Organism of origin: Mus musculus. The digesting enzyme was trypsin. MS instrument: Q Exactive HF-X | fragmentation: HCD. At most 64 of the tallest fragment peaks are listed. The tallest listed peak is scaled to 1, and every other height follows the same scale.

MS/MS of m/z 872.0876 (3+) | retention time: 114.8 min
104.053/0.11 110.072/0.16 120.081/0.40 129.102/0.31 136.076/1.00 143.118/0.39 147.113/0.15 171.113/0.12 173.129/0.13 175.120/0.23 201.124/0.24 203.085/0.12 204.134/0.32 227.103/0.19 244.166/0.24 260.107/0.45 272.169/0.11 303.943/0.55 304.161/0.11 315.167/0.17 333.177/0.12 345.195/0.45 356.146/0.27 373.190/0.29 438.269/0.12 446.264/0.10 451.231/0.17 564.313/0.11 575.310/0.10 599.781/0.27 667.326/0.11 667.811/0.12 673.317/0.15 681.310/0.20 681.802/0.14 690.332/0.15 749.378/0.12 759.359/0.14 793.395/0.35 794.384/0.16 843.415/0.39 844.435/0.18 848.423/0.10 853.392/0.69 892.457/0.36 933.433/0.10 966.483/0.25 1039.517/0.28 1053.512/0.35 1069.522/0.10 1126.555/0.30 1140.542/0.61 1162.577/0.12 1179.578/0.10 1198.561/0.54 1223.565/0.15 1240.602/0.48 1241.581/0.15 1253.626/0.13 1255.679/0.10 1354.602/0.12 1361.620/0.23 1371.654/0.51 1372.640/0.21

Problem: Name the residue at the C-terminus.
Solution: Lysine, K.

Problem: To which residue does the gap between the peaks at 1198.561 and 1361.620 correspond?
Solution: The gap amounts to 163.059; the matching residue is tyrosine (Y) at residue mass 163.063.

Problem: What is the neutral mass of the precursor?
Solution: The m/z less the proton mass (1.00728), all multiplied by 3, is 2613.241 Da.

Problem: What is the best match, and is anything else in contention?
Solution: GINDSKDLPEEYLSSIYDEIEGK [99%]

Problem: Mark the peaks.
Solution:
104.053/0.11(?) 110.072/0.16(?) 120.081/0.40(?) 129.102/0.31(y1-H2O) 136.076/1.00(imm Y) 143.118/0.39(a2) 147.113/0.15(y1) 171.113/0.12(b2) 173.129/0.13(internal LS-CO) 175.120/0.23(?) 201.124/0.24(internal LS) 203.085/0.12(?) 204.134/0.32(y2) 227.103/0.19(internal PE) 244.166/0.24(?) 260.107/0.45(?) 272.169/0.11(?) 303.943/0.55(?) 304.161/0.11(?) 315.167/0.17(y3-H2O) 333.177/0.12(y3) 345.195/0.45(?) 356.146/0.27(internal PEE) 373.190/0.29(?) 438.269/0.12(?) 446.264/0.10(y4) 451.231/0.17(?) 564.313/0.11(?) 575.310/0.10(y5) 599.781/0.27(b11++) 667.326/0.11(?) 667.811/0.12(?) 673.317/0.15(?) 681.310/0.20(b12++) 681.802/0.14(?) 690.332/0.15(y6) 749.378/0.12(?) 759.359/0.14(?) 793.395/0.35(?) 794.384/0.16(?) 843.415/0.39(b8) 844.435/0.18(?) 848.423/0.10(?) 853.392/0.69(y7) 892.457/0.36(?) 933.433/0.10(?) 966.483/0.25(y8) 1039.517/0.28(?) 1053.512/0.35(y9) 1069.522/0.10(b10) 1126.555/0.30(?) 1140.542/0.61(y10) 1162.577/0.12(?) 1179.578/0.10(?) 1198.561/0.54(b11) 1223.565/0.15(?) 1240.602/0.48(?) 1241.581/0.15(?) 1253.626/0.13(y11) 1255.679/0.10(?) 1354.602/0.12(?) 1361.620/0.23(b12) 1371.654/0.51(?) 1372.640/0.21(?)

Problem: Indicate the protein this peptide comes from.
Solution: Brefeldin A-inhibited guanine nucleotide-exchange protein 2 (Arfgef2, A2A5R2), residues 810 to 832.

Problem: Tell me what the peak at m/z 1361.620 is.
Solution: At m/z 1361.620 the ion is b12, which denotes the first 12 residues (GINDSKDLPEEY), charge 1+.

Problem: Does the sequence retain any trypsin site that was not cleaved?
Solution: Count: 1. Location: after K6.

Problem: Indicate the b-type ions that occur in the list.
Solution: b2, b8, b10, b11 and b12.